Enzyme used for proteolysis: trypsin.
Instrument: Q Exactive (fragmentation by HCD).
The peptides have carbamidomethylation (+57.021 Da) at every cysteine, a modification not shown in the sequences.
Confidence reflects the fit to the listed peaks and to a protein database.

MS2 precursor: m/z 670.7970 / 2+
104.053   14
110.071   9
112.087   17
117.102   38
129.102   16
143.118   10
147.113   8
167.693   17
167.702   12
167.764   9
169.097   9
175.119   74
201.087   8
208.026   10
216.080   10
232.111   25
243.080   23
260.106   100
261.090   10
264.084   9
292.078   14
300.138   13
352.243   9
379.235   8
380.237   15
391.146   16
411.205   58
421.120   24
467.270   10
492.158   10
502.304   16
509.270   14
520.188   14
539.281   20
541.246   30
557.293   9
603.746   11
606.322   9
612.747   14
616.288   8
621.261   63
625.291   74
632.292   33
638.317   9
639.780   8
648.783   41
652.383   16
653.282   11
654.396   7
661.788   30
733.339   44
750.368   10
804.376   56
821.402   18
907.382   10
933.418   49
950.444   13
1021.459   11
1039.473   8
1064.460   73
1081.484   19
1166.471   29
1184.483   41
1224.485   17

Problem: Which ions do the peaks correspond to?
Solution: 175.119 (y1+ +R), 750.368 (y6+), 821.402 (y7+ +A), 411.205 (y7++), 950.444 (y8+ +E), 1081.484 (y9+ +M), 541.246 (y9++), 621.261 (y10++ +C), 260.106 (b2+ +VC), 391.146 (b3+ +M), 520.188 (b4+ +E), 1166.471 (b10+), 632.292 (y5-NH3+), 733.339 (y6-NH3+), 804.376 (y7-NH3+), 933.418 (y8-NH3+), 1064.460 (y9-NH3+), 1224.485 (y10-NH3+), 612.747 (y10-NH3++), 232.111 (a2+), 661.788 (prec-H2O++), 201.087 (EA internal), 243.080 (ME-H2O internal), 261.090 (ME internal), 264.084 (CM-CO internal), 292.078 (CM internal), 421.120 (CME internal), 492.158 (CMEA internal), 104.053 (Imm-M), 112.087 (Imm-R-NH3)

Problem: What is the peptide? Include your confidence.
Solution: VCMEATGCTRR
Confidence in the match: 0.99

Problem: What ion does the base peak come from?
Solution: m/z 260.106 corresponds to b2+, i.e. the first 2 residues (VC), charge 1+.